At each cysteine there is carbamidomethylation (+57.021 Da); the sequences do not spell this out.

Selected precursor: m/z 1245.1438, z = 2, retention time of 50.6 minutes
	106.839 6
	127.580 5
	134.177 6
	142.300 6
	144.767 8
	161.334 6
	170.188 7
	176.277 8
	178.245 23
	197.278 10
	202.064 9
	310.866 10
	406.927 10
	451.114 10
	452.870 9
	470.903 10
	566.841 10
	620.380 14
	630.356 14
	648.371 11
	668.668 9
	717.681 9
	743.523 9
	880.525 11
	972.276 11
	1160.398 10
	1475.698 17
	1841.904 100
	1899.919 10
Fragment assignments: 1475.698 y12; 1841.904 y16; 648.371 b6; 630.356 b6-H2O; 620.380 a6
Match: KTAFSIPVGISYEYENVMLTAR
Assignment confidence: 60%
Alternative assignments: another sequence or form - 40%
Observed mass: 2488.273 Da

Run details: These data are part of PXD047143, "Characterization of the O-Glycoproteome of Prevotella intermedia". Origin (species): Prevotella intermedia ATCC 25611 = DSM 20706. Experimental condition: strain: ATCC 25611. Protease for the digest: trypsin. Run on Orbitrap Fusion Lumos.